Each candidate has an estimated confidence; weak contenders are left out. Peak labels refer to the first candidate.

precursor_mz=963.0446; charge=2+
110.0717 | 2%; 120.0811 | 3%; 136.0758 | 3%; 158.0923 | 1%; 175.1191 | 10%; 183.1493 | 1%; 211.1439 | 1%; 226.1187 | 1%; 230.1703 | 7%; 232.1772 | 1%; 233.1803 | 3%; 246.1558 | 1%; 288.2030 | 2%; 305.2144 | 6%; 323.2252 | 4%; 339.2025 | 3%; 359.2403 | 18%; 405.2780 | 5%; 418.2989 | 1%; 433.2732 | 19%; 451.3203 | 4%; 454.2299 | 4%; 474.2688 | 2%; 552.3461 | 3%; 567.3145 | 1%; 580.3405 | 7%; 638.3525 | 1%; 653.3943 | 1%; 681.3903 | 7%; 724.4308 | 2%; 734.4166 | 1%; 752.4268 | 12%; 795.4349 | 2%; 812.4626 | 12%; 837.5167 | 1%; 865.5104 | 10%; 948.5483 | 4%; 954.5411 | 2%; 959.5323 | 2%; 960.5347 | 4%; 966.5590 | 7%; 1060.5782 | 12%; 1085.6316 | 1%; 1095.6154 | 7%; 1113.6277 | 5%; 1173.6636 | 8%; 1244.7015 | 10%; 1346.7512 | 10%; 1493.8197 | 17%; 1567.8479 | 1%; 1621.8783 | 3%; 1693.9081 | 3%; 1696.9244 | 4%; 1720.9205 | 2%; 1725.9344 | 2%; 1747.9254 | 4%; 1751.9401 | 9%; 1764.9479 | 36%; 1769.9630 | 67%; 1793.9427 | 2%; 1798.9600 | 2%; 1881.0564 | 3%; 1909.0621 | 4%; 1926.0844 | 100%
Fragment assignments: {"175.1191": "y1", "246.1558": "y2", "359.2403": "y3", "474.2688": "y4", "812.4626": "y7", "959.5323": "y8", "1060.5782": "y9", "1173.6636": "y10", "1244.7015": "y11", "433.2732": "b1", "580.3405": "b2", "681.3903": "b3", "752.4268": "b4", "865.5104": "b5", "966.5590": "b6", "1113.6277": "b7", "158.0923": "y1-NH3", "795.4349": "y7-NH3", "734.4166": "b4-H2O", "948.5483": "b6-H2O", "1095.6154": "b7-H2O", "405.2780": "a1", "552.3461": "a2", "653.3943": "a3", "724.4308": "a4", "837.5167": "a5", "1085.6316": "a7", "339.2025": "PLQ internal", "454.2299": "PLQD internal", "567.3145": "PLQDL internal", "638.3525": "PLQDLA internal", "120.0811": "imm(F)", "305.2144": "tag ion"}
Candidates:
- (tmtpro)-QFTAITFPLQDLAR	99%
PTMs: a TMTpro tag on the N-terminus
Formula: C83[13C]7H142N20[15N]2O24
Precursor mass error: +0.2 ppm
Intensity explained: 38%
Bonds covered: 11 of 13
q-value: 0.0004
Protein: GTP-binding protein 8 (GTPBP8, A0A9F5MRG5)
Organism: Python bivittatus
Residues the ladder does not order: P8-Q10

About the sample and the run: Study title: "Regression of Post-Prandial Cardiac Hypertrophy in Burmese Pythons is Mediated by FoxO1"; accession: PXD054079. Sample organism: Python bivittatus. Experimental condition: material: heart ventricle tissue; mixed: pooled feeding timepoints (TMT multiplex). Protease used: trypsin. The spectra were recorded on Q Exactive HF-X. Fragment peaks have been charge-reduced to 1+ wherever their charge could be determined.